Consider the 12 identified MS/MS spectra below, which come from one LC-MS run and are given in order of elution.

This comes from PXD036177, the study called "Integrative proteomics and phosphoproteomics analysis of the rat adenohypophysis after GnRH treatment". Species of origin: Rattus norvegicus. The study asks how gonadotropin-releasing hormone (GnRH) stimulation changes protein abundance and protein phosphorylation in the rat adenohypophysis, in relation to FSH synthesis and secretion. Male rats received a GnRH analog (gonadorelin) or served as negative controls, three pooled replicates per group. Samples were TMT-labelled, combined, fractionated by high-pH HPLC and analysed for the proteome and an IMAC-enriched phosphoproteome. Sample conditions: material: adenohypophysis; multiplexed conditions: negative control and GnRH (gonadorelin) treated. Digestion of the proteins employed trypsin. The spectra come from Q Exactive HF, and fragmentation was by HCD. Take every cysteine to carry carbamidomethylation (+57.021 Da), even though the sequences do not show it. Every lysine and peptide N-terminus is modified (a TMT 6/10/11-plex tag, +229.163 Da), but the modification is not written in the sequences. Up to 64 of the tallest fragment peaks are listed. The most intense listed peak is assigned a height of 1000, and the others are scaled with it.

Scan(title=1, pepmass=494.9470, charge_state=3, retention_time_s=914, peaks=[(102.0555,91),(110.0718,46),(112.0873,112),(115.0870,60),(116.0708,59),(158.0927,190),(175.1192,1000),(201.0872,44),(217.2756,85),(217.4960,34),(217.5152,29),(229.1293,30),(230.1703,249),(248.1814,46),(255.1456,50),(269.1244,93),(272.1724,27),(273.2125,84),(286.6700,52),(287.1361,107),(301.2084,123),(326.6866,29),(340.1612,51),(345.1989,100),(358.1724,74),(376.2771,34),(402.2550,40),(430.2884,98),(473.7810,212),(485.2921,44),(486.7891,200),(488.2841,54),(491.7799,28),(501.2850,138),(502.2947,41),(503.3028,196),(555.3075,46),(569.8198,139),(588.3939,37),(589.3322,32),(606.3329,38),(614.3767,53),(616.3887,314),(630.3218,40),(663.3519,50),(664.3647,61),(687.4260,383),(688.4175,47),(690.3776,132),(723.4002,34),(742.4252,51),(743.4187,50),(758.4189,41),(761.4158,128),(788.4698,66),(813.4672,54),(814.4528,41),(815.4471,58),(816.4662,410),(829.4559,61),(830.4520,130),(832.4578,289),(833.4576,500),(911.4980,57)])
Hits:
1. DARPALETQPR | 99%
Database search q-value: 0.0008; Neutral mass: 1481.819 Da
Fragment annotation: 175.12 [y1+]; 272.17 [y2+]; 501.29 [y4+]; 630.32 [y5+]; 814.45 [y7+]; 911.50 [y8+]; 569.82 [y10++]; 345.20 [b1+]; 286.67 [b3++]; 491.78 [b7++]; 606.33 [b9++]; 158.09 [y1-NH3+]; 255.15 [y2-NH3+]; 555.31 [b3-NH3+]; 326.69 [b4-NH3++]; 723.40 [b5-NH3+]; 102.06 [immonium E]; 112.09 [immonium R-NH3]; 230.17 [intact tag]

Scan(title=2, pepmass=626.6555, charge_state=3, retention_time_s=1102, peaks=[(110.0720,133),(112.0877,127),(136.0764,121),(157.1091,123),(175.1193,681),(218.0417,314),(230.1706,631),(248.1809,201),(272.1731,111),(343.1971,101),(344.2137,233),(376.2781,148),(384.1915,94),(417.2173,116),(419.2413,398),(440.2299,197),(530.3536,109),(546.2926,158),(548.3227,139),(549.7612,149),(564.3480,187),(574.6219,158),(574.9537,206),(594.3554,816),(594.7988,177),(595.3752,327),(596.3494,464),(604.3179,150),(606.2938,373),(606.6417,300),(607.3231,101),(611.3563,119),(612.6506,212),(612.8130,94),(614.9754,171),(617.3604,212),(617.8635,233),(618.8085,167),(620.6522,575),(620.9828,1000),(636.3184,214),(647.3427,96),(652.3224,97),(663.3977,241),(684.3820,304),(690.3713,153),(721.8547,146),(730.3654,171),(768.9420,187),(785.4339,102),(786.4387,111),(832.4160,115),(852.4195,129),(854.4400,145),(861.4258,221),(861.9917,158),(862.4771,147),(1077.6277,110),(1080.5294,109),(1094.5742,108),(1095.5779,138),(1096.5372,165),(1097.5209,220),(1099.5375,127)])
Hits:
1. GYGESRPPDRDFPR | 90%
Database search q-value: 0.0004; Neutral mass: 1876.945 Da
Fragment annotation: 175.12 [y1+]; 272.17 [y2+]; 419.24 [y3+]; 690.37 [y5+]; 636.32 [b4+]; 440.23 [b6++]; 594.80 [b9++]; 730.37 [b11++]; 852.42 [b13++]; 157.11 [y1-H2O+]; 612.81 [y10-H2O++]; 721.85 [b11-NH3++]; 620.65 [p-H2O+++]; 620.98 [p-NH3+++]; 112.09 [immonium R-NH3]; 136.08 [immonium Y]; 230.17 [intact tag]

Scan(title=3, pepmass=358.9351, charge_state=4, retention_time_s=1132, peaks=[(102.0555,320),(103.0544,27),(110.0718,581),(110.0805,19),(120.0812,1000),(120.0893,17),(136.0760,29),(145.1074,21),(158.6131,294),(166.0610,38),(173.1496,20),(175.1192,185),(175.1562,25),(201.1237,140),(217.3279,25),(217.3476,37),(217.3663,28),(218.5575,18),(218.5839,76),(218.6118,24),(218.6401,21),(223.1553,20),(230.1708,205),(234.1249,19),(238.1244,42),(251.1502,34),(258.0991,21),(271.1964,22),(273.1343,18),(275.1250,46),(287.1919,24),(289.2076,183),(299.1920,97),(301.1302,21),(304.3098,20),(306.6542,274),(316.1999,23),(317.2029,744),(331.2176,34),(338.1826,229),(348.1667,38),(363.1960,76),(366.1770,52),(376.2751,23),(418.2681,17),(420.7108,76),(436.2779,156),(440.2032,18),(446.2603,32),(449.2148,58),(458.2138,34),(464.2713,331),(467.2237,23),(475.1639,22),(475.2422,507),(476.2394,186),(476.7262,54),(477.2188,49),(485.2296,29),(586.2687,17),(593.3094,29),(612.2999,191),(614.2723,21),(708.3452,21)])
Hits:
1. SFEDIHHYR | 99%
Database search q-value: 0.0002; Neutral mass: 1431.711 Da
Fragment annotation: 175.12 [y1+]; 338.18 [y2+]; 475.24 [y3+]; 238.12 [y3++]; 612.30 [y4+]; 306.65 [y4++]; 363.20 [y5++]; 420.71 [y6++]; 485.23 [y7++]; 317.20 [b1+]; 464.27 [b2+]; 593.31 [b3+]; 708.35 [b4+]; 458.21 [y3-NH3+]; 446.26 [b2-H2O+]; 289.21 [a1+]; 436.28 [a2+]; 223.16 [IH-CO internal]; 251.15 [IH internal]; 273.13 [HY-CO internal]; 275.13 [HH internal]; 301.13 [HY internal]; 366.18 [DIH internal]; 102.06 [immonium E]; 110.07 [immonium H]; 120.08 [immonium F]; 136.08 [immonium Y]; 230.17 [intact tag]

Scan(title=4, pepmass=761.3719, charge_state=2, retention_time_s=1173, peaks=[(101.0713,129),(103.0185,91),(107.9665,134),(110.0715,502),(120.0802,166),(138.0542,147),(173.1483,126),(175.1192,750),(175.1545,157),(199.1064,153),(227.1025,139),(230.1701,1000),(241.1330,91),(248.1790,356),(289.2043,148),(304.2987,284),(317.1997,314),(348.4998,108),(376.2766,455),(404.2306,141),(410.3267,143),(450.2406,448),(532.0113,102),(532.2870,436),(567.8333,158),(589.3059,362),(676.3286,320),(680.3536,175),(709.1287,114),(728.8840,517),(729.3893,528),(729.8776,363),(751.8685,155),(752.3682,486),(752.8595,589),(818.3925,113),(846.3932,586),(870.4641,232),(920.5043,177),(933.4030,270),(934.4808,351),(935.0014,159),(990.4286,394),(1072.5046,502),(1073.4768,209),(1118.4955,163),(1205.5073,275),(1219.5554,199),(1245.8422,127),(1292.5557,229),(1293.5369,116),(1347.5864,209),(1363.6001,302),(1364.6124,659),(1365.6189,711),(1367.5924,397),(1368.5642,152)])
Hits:
1. SSQGPCPEFQR | 99%
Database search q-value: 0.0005; Neutral mass: 1520.729 Da
Fragment annotation: 175.12 [y1+]; 450.24 [y3+]; 676.33 [y5+]; 933.40 [y7+]; 990.43 [y8+]; 1118.50 [y9+]; 1205.51 [y10+]; 317.20 [b1+]; 404.23 [b2+]; 532.29 [b3+]; 589.31 [b4+]; 846.39 [b6+]; 1072.50 [b8+]; 1219.56 [b9+]; 1347.59 [b10+]; 289.20 [a1+]; 818.39 [a6+]; 752.37 [p-H2O++]; 752.86 [p-NH3++]; 101.07 [immonium Q]; 120.08 [immonium F]; 230.17 [intact tag]

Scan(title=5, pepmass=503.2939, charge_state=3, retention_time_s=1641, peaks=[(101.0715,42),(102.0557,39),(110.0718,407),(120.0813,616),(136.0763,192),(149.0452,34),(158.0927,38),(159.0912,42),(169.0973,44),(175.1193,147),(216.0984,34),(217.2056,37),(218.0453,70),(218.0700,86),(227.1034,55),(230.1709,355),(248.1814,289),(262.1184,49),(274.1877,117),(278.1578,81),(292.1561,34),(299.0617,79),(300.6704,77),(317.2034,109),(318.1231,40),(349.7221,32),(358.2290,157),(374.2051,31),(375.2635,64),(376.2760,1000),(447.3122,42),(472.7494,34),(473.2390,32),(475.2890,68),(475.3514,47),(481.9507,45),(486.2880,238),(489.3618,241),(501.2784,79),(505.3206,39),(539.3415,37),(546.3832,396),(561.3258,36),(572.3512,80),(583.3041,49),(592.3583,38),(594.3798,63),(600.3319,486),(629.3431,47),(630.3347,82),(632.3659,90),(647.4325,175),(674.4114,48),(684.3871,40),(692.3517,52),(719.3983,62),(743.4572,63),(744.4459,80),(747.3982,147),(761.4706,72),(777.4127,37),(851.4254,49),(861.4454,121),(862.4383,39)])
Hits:
1. QQNFNTGIK | 99%
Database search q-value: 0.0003; Neutral mass: 1506.860 Da
Fragment annotation: 376.28 [y1+]; 489.36 [y2+]; 546.38 [y3+]; 647.43 [y4+]; 761.47 [y5+]; 358.23 [b1+]; 486.29 [b2+]; 600.33 [b3+]; 747.40 [b4+]; 861.45 [b5+]; 743.46 [y5-H2O+]; 744.45 [y5-NH3+]; 583.30 [b3-NH3+]; 216.10 [NT internal]; 262.12 [NF internal]; 101.07 [immonium Q]; 120.08 [immonium F]; 230.17 [intact tag]

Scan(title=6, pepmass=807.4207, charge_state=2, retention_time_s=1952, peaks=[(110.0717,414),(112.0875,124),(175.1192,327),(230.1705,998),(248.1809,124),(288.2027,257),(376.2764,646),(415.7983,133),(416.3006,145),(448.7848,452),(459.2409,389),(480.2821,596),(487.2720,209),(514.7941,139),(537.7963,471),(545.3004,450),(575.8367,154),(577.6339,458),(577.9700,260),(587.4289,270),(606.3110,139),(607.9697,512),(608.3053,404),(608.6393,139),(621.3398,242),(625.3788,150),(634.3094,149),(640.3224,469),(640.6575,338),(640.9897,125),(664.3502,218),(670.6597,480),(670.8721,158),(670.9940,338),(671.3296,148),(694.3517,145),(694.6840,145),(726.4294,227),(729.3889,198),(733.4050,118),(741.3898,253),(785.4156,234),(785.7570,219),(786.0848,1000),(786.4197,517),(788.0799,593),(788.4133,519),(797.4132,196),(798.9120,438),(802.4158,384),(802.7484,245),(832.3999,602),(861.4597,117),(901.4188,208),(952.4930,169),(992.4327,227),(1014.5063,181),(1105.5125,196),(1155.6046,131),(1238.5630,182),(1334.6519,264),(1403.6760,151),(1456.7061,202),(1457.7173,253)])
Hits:
1. NDFFQNQDK | 90%
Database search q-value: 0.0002; Neutral mass: 1612.827 Da
Fragment annotation: 376.28 [y1+]; 733.41 [y4+]; 861.46 [y5+]; 1155.60 [y7+]; 459.24 [b2+]; 606.31 [b3+]; 1238.56 [b8+]; 1105.51 [b7-H2O+]; 798.91 [p-NH3++]; 230.17 [intact tag]

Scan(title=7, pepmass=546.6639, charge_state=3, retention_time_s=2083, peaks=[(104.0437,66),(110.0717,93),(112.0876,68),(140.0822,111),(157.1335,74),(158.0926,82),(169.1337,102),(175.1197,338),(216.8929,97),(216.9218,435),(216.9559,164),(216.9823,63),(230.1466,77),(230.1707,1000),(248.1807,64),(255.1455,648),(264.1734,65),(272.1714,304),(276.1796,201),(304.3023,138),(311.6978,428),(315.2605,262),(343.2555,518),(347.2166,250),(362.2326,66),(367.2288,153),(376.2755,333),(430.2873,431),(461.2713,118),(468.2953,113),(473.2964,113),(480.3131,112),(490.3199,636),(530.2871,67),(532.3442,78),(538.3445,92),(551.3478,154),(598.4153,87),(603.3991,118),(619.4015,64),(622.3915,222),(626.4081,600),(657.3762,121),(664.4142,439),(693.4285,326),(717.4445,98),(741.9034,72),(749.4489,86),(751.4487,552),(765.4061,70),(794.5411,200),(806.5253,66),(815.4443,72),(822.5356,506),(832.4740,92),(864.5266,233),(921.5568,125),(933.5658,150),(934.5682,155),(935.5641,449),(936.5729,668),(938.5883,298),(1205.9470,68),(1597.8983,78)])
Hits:
1. HLAAALDNLNK | 99%
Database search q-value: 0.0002; Neutral mass: 1636.970 Da
Fragment annotation: 376.28 [y1+]; 490.32 [y2+]; 603.40 [y3+]; 717.44 [y4+]; 832.47 [y5+]; 367.23 [b1+]; 480.31 [b2+]; 551.35 [b3+]; 276.18 [b3++]; 622.39 [b4+]; 311.70 [b4++]; 693.43 [b5+]; 347.22 [b5++]; 461.27 [b7++]; 473.30 [y2-NH3+]; 815.44 [y5-NH3+]; 110.07 [immonium H]; 230.17 [intact tag]
Further peaks fit a co-eluting peptide: LSPVPVPR, 2+, precursor 547.35. Ions: 175.12 [y1+]; 272.17 [y2+]; 430.29 [b2+]; 468.30 [y4+]; 626.41 [b4+]; 664.41 [y6+]; 751.45 [y7+]

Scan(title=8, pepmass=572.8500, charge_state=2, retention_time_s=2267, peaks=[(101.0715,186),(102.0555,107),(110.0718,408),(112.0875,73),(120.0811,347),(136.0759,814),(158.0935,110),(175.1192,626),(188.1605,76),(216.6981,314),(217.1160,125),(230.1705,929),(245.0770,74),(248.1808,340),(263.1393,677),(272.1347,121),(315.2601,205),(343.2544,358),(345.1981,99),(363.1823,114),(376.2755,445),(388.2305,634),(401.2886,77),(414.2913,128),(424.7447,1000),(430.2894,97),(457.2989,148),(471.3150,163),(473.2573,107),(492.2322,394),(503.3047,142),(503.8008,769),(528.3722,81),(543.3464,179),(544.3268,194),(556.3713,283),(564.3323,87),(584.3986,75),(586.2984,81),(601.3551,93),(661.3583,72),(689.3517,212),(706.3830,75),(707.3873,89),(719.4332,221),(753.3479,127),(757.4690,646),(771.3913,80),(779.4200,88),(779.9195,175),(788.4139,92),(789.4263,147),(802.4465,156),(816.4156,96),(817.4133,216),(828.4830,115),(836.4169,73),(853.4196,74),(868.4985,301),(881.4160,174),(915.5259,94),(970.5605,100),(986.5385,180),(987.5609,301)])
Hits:
1. LSLVDVNR | 90%
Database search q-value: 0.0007; Neutral mass: 1143.685 Da
Fragment annotation: 175.12 [y1+]; 388.23 [y3+]; 802.45 [y7+]; 343.25 [b1+]; 430.29 [b2+]; 757.47 [b5+]; 158.09 [y1-NH3+]; 272.13 [y2-NH3+]; 315.26 [a1+]; 564.33 [p-NH3++]; 112.09 [immonium R-NH3]; 230.17 [intact tag]

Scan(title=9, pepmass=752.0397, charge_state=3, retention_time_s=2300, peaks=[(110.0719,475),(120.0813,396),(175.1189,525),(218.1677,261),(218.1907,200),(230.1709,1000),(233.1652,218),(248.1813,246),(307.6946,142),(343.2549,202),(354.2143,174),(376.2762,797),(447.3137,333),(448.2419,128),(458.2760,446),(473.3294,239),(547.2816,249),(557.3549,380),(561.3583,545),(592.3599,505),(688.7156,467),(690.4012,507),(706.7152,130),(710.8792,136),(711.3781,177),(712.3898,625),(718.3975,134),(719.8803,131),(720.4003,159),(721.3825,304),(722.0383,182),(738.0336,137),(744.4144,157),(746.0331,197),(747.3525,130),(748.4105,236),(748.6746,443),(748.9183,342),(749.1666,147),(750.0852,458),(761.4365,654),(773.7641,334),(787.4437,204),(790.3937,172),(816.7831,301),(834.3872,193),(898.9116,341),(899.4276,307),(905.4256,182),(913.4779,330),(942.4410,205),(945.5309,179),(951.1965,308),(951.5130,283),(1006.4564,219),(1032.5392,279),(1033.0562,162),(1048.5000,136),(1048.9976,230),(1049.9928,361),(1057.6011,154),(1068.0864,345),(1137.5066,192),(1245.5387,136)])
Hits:
1. LDRPCFVMTASCESPVR | 99%
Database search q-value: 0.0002; Neutral mass: 2253.097 Da
Fragment annotation: 175.12 [y1+]; 747.35 [y6+]; 834.39 [y7+]; 905.43 [y8+]; 1006.46 [y9+]; 1137.51 [y10+]; 343.25 [b1+]; 458.28 [b2+]; 307.69 [b3++]; 710.88 [b10++]; 898.91 [b13++]; 942.44 [b14++]; 354.21 [y3-NH3+]; 746.03 [p-H2O+++]; 120.08 [immonium F]; 230.17 [intact tag]; 711.38 [b10++ isotope]
Further peaks fit a co-eluting peptide: IVDKPGDHDRETLEAIAENAK, 4+, precursor 752.92. Ions: 376.28 [y1+]; 447.31 [y2+]; 557.35 [b3+]; 561.36 [y3+]; 690.40 [y4+]; 761.44 [y5+]

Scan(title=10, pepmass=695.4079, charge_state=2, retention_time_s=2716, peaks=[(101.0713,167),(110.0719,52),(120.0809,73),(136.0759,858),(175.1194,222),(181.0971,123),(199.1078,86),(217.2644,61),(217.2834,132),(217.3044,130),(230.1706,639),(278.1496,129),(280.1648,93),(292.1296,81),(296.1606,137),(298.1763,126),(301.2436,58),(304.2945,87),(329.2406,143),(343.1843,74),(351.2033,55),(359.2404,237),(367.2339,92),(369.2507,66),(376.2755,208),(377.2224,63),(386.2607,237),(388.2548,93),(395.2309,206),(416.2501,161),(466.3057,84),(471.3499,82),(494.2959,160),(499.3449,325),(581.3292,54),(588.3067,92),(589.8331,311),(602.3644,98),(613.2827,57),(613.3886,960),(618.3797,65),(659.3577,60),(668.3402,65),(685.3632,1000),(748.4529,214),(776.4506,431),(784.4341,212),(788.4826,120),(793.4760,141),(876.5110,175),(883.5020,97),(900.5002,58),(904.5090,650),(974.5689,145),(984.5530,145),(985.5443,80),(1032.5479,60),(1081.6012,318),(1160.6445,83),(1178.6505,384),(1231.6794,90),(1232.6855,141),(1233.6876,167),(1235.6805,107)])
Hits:
1. WWGLQNK | 90%
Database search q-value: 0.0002; Neutral mass: 1388.801 Da
Fragment annotation: 376.28 [y1+]; 618.38 [y3+]; 788.48 [y5+]; 974.57 [y6+]; 416.25 [b1+]; 659.36 [b3+]; 900.50 [b5+]; 388.25 [a1+]; 101.07 [immonium Q]; 230.17 [intact tag]
Further peaks fit a co-eluting peptide: VGINYQPPTVVPGGDLAR, 3+, precursor 694.73. Ions: 175.12 [y1+]; 359.24 [y3+]; 386.26 [b2+]; 499.34 [b3+]; 613.39 [b4+]; 685.36 [y7+]; 776.45 [b5+]; 784.43 [y8+]; 883.50 [y9+]; 904.51 [b6+]; 984.55 [y10+]; 1081.60 [y11+]; 1178.65 [y12+]

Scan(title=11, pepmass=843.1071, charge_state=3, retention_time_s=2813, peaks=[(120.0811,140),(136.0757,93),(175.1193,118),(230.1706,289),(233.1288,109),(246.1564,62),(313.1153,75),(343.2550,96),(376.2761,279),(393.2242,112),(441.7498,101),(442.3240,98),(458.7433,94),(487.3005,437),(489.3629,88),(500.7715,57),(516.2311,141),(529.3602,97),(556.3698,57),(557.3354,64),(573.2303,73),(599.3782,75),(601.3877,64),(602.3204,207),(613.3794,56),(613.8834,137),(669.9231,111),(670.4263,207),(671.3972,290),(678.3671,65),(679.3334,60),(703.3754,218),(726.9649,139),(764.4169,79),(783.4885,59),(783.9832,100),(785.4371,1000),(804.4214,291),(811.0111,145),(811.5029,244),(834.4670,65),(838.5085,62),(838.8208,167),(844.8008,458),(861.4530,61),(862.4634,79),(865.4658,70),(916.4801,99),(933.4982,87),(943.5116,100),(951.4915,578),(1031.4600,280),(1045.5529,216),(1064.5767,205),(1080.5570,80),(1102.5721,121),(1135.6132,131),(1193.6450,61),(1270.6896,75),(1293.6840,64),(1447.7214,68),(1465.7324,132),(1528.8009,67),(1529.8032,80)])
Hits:
1. IQQETGGLVDILPPCGETSQR | 85%
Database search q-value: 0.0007; Neutral mass: 2526.299 Da
Fragment annotation: 175.12 [y1+]; 1031.46 [y9+]; 516.23 [y9++]; 343.26 [b1+]; 599.38 [b3+]; 943.51 [b7+]; 1270.69 [b10+]; 230.17 [intact tag]

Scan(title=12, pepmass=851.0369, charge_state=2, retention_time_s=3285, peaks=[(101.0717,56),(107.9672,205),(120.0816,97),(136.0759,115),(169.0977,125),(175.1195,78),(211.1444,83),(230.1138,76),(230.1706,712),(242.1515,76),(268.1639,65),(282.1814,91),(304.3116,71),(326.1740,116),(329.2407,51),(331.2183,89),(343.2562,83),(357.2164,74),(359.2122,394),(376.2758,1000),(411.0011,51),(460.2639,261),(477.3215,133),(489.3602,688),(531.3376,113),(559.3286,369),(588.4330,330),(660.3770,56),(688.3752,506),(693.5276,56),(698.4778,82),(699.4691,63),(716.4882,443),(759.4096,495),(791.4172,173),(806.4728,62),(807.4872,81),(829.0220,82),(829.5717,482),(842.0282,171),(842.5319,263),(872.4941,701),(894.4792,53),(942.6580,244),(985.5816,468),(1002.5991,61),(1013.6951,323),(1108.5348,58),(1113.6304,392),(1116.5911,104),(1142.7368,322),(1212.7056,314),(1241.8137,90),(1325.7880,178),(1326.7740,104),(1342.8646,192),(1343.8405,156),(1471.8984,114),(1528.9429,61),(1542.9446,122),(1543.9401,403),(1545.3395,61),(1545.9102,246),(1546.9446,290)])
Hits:
1. ETVEALLQVLK | 99%
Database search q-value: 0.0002; Neutral mass: 1700.059 Da
Fragment annotation: 376.28 [y1+]; 489.36 [y2+]; 588.43 [y3+]; 716.49 [y4+]; 829.57 [y5+]; 942.66 [y6+]; 1013.70 [y7+]; 1142.74 [y8+]; 1241.81 [y9+]; 1342.86 [y10+]; 359.21 [b1+]; 460.26 [b2+]; 559.33 [b3+]; 688.38 [b4+]; 759.41 [b5+]; 872.49 [b6+]; 985.58 [b7+]; 1113.63 [b8+]; 1212.71 [b9+]; 1325.79 [b10+]; 698.48 [y4-H2O+]; 699.47 [y4-NH3+]; 331.22 [a1+]; 531.34 [a3+]; 660.38 [a4+]; 842.03 [p-H2O++]; 242.15 [LQ internal]; 101.07 [immonium Q]; 230.17 [intact tag]; 842.53 [p-H2O++ isotope]